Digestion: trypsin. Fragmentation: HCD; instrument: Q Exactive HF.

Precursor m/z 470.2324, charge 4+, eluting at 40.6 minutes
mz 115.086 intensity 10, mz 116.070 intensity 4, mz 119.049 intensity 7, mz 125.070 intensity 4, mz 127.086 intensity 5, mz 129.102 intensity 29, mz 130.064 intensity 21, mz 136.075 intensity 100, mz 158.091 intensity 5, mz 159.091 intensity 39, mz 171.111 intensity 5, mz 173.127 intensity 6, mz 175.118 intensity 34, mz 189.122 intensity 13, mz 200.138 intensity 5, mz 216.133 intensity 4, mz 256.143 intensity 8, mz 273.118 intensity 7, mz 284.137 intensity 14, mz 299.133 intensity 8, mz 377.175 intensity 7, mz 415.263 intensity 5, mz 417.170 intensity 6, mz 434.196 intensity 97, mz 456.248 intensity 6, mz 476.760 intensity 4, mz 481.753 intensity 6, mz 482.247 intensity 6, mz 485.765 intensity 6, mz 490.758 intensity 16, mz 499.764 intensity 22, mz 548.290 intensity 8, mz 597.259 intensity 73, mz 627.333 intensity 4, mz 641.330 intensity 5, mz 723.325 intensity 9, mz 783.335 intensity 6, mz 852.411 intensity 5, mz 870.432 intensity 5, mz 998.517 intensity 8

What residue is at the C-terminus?
The residue is arginine (R).

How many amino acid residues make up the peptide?
18 amino acid residues.

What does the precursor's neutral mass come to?
From (m/z − 1.00728) × 4 we get 1876.900 Da.

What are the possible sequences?
KASKPTGPSGSPWYGSDR
Assignment confidence: confident

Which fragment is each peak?
136.075,immonium Y
158.091,y1-NH3+
159.091,immonium W
175.118,y1+
200.138,b2+
216.133,internal-SK
256.143,internal-PW-CO
273.118,y2-NH3+
284.137,internal-PW
299.133,y5++
377.175,y3+
415.263,b4+
417.170,y4-NH3+
434.196,y4+
456.248,b10++
482.247,b14+++
490.758,b11-H2O++
499.764,b11++
548.290,b12++
597.259,y5+
641.330,b13++
723.325,y14-H2O++
783.335,y6+
998.517,b11+

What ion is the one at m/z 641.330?
That peak, m/z 641.330, is b13++: the first 13 residues (KASKPTGPSGSPW), charge 2+.

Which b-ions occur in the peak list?
b2, b4, b10, b11, b12, b13 and b14.

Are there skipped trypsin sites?
Missed after K1; count 1.

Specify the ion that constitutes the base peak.
The ion immonium Y gives the peak at m/z 136.075; it corresponds to the immonium ion of tyrosine.